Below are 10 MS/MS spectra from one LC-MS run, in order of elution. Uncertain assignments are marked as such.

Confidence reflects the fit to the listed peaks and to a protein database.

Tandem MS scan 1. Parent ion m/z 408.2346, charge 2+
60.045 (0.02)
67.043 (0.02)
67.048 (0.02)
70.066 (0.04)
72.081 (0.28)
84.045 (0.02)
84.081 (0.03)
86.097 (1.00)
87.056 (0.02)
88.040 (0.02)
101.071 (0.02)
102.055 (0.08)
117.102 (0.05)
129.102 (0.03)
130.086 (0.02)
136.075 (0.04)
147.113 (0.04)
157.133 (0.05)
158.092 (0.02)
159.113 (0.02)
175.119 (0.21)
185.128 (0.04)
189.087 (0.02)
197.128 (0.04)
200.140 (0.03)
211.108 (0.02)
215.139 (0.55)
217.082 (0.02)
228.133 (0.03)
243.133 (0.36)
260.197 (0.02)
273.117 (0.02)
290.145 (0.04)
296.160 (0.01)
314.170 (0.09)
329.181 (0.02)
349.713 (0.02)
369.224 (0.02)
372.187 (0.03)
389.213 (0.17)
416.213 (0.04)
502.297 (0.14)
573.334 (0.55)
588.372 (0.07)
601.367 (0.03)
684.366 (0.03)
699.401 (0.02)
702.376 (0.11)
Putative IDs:
- LEAIVDR - confident
Error: -0.3 ppm
Share of listed intensity explained: 83%
Marked peaks: 72.081 -> immonium V, 84.045 -> immonium E-H2O, 86.097 -> immonium L/I, 88.040 -> immonium D, 102.055 -> immonium E, 157.133 -> int(AI-CO), 158.092 -> y1-NH3, 175.119 -> y1, 185.128 -> int(AI), 215.139 -> a2, 243.133 -> b2, 273.117 -> y2-NH3, 290.145 -> y2, 296.160 -> b3-H2O, 314.170 -> b3, 372.187 -> y3-NH3, 389.213 -> y3, 502.297 -> y4, 573.334 -> y5, 684.366 -> y6-H2O, 702.376 -> y6

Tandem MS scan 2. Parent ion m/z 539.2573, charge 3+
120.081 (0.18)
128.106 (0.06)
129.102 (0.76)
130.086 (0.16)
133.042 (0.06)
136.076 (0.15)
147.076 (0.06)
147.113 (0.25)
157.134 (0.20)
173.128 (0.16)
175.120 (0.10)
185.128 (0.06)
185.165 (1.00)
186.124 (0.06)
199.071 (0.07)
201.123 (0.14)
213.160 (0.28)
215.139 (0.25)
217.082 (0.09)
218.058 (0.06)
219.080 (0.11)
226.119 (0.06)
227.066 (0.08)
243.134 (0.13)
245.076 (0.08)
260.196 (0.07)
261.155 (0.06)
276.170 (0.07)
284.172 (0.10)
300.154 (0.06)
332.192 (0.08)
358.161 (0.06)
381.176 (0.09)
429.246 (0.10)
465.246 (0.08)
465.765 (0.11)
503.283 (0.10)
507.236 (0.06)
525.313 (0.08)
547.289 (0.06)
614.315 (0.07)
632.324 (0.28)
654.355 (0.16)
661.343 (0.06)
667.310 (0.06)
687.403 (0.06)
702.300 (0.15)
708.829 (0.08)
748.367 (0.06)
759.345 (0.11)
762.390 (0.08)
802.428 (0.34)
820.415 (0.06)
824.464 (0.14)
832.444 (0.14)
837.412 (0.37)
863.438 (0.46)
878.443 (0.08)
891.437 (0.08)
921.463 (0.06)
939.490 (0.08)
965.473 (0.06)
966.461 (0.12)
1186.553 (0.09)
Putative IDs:
- VIGC[Carbamidomethyl]SC[Carbamidomethyl]DGIEIQHK - confident
Error: +0.4 ppm
Share of listed intensity explained: 37%
Marked peaks: 129.102 -> y1-H2O, 130.086 -> y1-NH3, 133.042 -> immonium C(cam), 147.113 -> y1, 185.165 -> a2, 213.160 -> b2, 284.172 -> y2, 300.154 -> int(GIE), 525.313 -> y4, 654.355 -> y5, 702.300 -> y12^2+, 824.464 -> y7, 939.490 -> y8, 1186.553 -> y10

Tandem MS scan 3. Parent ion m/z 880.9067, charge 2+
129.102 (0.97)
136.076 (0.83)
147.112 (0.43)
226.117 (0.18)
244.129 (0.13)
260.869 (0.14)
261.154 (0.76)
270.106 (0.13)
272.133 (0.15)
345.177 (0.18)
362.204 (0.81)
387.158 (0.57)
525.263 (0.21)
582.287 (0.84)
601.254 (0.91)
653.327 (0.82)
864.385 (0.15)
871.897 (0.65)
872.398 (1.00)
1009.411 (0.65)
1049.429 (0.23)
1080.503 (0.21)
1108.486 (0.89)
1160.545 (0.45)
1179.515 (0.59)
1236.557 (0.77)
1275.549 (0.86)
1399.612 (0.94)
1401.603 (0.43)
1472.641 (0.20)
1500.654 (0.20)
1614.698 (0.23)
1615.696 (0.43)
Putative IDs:
- RDDVDTSGYVAGYTNK - confident
Error: -1.4 ppm
Share of listed intensity explained: 86%
Marked peaks: 129.102 -> y1-H2O, 136.076 -> immonium Y, 147.112 -> y1, 244.129 -> y2-NH3, 261.154 -> y2, 272.133 -> b2, 345.177 -> y3-NH3, 362.204 -> y3, 387.158 -> b3, 525.263 -> y4, 582.287 -> y5, 601.254 -> b5, 653.327 -> y6, 871.897 -> p-H2O^2+, 872.398 -> p-NH3^2+, 1009.411 -> b9, 1108.486 -> b10, 1160.545 -> y11, 1179.515 -> b11, 1236.557 -> b12, 1399.612 -> b13, 1472.641 -> y14-NH3, 1500.654 -> b14, 1614.698 -> b15, 1615.696 -> b15 M+1

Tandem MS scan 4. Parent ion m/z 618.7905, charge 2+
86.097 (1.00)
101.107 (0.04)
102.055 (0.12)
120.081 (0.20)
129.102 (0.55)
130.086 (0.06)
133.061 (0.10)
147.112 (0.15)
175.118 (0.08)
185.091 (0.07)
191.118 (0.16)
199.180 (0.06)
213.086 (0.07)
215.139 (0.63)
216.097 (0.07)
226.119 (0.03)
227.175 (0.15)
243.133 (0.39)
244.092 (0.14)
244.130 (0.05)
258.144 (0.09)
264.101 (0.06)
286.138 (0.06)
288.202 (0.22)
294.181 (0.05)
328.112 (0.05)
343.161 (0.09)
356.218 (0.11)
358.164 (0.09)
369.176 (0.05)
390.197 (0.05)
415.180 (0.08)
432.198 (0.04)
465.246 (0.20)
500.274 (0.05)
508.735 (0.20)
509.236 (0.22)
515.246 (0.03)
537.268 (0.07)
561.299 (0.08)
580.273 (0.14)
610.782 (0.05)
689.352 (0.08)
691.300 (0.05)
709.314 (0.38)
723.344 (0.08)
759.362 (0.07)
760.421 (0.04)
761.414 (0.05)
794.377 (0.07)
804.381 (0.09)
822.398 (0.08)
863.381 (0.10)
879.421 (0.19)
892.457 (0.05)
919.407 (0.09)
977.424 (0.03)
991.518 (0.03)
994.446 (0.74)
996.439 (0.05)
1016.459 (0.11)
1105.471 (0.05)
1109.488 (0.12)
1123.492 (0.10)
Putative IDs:
- LEDGIEDGNFK - confident
Error: -0.4 ppm
Share of listed intensity explained: 62%
Marked peaks: 86.097 -> immonium L/I, 101.107 -> immonium K, 102.055 -> immonium E, 120.081 -> immonium F, 129.102 -> y1-H2O, 130.086 -> y1-NH3, 147.112 -> y1, 215.139 -> a2, 243.133 -> b2, 286.138 -> int(DGI), 294.181 -> y2, 358.164 -> b3, 415.180 -> b4, 465.246 -> y4, 580.273 -> y5, 691.300 -> y6-H2O, 709.314 -> y6, 804.381 -> y7-H2O, 822.398 -> y7, 879.421 -> y8, 977.424 -> y9-NH3, 994.446 -> y9, 1105.471 -> y10-H2O, 1123.492 -> y10
Apparently also in the isolation window: AFPDDGAGTDLR (2+, m/z 617.79): 175.118 -> y1, 288.202 -> y2, 561.299 -> y5, 689.352 -> y7, 919.407 -> y9, 1016.459 -> y10

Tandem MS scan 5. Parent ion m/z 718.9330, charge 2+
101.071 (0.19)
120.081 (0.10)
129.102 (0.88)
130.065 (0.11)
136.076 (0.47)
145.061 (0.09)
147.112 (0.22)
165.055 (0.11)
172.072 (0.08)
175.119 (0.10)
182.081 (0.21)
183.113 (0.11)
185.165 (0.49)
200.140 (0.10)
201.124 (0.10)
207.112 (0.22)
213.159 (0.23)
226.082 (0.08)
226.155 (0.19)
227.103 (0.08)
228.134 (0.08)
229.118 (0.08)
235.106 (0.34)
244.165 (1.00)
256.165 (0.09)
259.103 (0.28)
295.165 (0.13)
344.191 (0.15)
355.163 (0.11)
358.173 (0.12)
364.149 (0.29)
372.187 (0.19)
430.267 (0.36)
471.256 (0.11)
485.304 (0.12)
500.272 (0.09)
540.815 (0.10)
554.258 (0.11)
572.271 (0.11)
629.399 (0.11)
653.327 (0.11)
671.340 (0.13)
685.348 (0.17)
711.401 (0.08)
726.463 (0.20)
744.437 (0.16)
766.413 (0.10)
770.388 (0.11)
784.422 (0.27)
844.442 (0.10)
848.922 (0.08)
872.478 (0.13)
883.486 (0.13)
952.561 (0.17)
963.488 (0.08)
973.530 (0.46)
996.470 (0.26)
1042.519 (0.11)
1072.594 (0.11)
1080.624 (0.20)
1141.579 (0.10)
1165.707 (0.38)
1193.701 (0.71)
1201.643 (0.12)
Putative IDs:
- ILFRPVPEQLPK - probable
Error: -2.6 ppm
Share of listed intensity explained: 37%
Marked peaks: 101.071 -> immonium Q, 120.081 -> immonium F, 129.102 -> y1-H2O, 147.112 -> y1, 226.155 -> y2-H2O, 244.165 -> y2, 355.163 -> int(PEQ), 485.304 -> y4, 540.815 -> b9^2+, 711.401 -> y6, 726.463 -> b6, 952.561 -> b8, 1080.624 -> b9, 1165.707 -> a10, 1193.701 -> b10

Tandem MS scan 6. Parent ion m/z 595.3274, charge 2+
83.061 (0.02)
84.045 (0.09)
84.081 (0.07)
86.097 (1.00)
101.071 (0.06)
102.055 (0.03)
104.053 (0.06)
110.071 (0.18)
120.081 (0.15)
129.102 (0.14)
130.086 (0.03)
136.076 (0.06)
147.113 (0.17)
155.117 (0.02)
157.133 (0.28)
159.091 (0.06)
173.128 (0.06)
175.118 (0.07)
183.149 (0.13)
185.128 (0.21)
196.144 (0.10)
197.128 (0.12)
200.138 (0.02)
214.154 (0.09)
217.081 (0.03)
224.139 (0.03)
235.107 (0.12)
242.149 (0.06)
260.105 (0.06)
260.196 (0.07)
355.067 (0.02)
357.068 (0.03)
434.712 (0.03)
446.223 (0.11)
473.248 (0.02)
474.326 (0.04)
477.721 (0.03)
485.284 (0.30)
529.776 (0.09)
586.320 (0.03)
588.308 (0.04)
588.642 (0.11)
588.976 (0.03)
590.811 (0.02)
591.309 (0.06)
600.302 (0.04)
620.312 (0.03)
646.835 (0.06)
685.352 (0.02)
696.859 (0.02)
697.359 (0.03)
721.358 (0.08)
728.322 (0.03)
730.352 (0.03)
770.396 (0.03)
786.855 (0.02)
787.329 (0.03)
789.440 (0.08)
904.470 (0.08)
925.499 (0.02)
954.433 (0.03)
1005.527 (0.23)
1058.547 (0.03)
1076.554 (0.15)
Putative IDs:
- IATDEWTLIK - confident
Error: +1.0 ppm
Share of listed intensity explained: 52%
Marked peaks: 84.045 -> immonium E-H2O, 84.081 -> immonium K-NH3, 86.097 -> immonium L/I, 102.055 -> immonium E, 129.102 -> y1-H2O, 130.086 -> y1-NH3, 147.113 -> y1, 157.133 -> a2, 159.091 -> immonium W, 185.128 -> b2, 217.081 -> int(TD), 260.196 -> y2, 474.326 -> y4, 529.776 -> y9-H2O^2+, 586.320 -> p-H2O^2+, 789.440 -> y6, 904.470 -> y7, 1005.527 -> y8, 1058.547 -> y9-H2O, 1076.554 -> y9

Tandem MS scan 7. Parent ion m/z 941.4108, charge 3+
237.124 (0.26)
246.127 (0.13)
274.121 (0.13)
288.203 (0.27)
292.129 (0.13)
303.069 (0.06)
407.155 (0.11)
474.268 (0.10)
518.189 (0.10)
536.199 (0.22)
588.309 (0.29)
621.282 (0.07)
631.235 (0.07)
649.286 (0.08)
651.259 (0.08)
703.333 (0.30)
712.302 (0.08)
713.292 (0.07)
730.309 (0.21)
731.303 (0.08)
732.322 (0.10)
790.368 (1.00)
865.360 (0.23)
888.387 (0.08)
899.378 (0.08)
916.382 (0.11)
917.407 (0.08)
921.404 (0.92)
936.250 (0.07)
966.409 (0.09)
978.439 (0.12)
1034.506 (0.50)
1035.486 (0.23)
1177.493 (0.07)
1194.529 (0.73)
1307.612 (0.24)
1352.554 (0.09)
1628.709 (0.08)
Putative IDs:
- EDYQLTDISDDGYLC[Carbamidomethyl]LMSDNGELR - confident
Error: +1.7 ppm
Share of listed intensity explained: 77%
Marked peaks: 246.127 -> int(LC[Carbamidomethyl]-CO), 274.121 -> int(LC[Carbamidomethyl]), 288.203 -> y2, 292.129 -> int(YQ), 407.155 -> int(DYQ), 474.268 -> y4, 518.189 -> b4-H2O, 536.199 -> b4, 588.309 -> y5, 649.286 -> b5, 703.333 -> y6, 732.322 -> b6-H2O, 790.368 -> y7, 865.360 -> b7, 921.404 -> y8, 978.439 -> b8, 1034.506 -> y9, 1177.493 -> y10-NH3, 1194.529 -> y10, 1307.612 -> y11, 1352.554 -> b12, 1628.709 -> b14

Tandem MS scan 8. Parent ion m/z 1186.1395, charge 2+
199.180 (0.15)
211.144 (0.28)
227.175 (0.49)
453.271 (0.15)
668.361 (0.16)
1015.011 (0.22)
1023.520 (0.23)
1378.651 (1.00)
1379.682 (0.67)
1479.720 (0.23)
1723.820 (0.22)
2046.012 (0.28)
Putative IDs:
- LIVPIIENTPFEEDLTESLAK - possible
Marked peaks: 199.180 -> a2, 211.144 -> int(PI), 227.175 -> b2, 453.271 -> int(PIIE), 668.361 -> int(PIIENT), 1015.011 -> y18-NH3^2+, 1023.520 -> y18^2+, 1378.651 -> y12, 1479.720 -> y13, 2046.012 -> y18

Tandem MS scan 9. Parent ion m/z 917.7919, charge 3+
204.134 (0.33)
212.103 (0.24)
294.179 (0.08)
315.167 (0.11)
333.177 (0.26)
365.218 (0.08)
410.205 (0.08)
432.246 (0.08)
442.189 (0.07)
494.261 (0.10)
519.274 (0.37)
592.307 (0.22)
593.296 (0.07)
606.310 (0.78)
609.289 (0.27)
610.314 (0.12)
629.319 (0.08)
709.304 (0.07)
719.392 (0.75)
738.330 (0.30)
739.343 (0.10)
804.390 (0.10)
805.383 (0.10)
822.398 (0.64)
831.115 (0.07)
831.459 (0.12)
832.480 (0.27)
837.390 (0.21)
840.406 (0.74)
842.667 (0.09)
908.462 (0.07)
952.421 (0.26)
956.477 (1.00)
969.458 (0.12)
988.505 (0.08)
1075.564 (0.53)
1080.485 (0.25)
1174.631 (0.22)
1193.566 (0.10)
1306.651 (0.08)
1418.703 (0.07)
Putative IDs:
- ETPNPTSLPPVAEDEVDQILSSVEGK - probable
Error: +1.5 ppm
Share of listed intensity explained: 73%
Marked peaks: 204.134 -> y2, 212.103 -> int(PN), 294.179 -> int(PPV), 315.167 -> y3-H2O, 333.177 -> y3, 365.218 -> int(PPVA), 410.205 -> int(TPNP), 432.246 -> y4, 442.189 -> b4, 494.261 -> int(PPVAE), 519.274 -> y5, 606.310 -> y6, 609.289 -> int(PPVAED), 719.392 -> y7, 822.398 -> b8-H2O, 832.480 -> y8, 840.406 -> b8, 956.477 -> y18^2+, 1075.564 -> y10, 1174.631 -> y11, 1418.703 -> y13

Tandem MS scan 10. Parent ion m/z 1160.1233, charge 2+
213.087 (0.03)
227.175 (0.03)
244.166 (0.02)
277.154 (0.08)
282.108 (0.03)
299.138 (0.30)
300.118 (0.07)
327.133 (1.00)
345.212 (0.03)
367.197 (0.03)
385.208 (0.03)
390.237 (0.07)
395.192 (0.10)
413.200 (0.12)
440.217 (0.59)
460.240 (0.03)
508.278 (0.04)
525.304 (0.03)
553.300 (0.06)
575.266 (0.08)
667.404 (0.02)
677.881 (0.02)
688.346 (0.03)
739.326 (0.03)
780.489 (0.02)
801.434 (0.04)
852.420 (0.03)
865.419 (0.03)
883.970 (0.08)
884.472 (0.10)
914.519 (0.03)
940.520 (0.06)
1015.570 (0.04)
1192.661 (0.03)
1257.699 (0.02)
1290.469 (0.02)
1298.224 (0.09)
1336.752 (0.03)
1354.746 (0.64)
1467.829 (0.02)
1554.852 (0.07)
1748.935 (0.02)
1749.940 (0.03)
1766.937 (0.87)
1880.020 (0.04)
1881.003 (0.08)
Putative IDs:
- YYILPDSLPLETLLIDDTPK - confident
Error: +1.0 ppm
Share of listed intensity explained: 90%
Marked peaks: 213.087 -> int(PD), 227.175 -> int(IL), 244.166 -> y2, 277.154 -> int(YI), 282.108 -> int(PDS-H2O), 299.138 -> a2, 300.118 -> int(PDS), 327.133 -> b2, 345.212 -> y3, 390.237 -> int(YIL), 413.200 -> int(LPDS), 440.217 -> b3, 460.240 -> y4, 525.304 -> a4, 553.300 -> b4, 575.266 -> y5, 667.404 -> int(PLETLL), 677.881 -> y12^2+, 688.346 -> y6, 801.434 -> y7, 852.420 -> b7, 883.970 -> y16^2+, 884.472 -> y16^2+ M+1, 914.519 -> y8, 940.520 -> y17^2+, 1015.570 -> y9, 1257.699 -> y11, 1354.746 -> y12, 1467.829 -> y13, 1554.852 -> y14, 1748.935 -> y16-H2O, 1749.940 -> y16-H2O M+1, 1766.937 -> y16, 1880.020 -> y17

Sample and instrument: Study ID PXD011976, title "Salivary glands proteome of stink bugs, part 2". This sample is of Nezara viridula origin. Salivary gland proteomes of two phytophagous stink bugs, the invasive brown marmorated stink bug and the native southern green stink bug, were characterised by LC-MS/MS to compare salivary protein functions relevant to plant-insect interactions. This part of the dataset holds the southern green stink bug sample. Sample conditions: material: salivary glands; sex and stage: mature female; extract: soluble protein extract, trypsin digest. Proteolysis: trypsin. Spectra were acquired on Q Exactive Plus.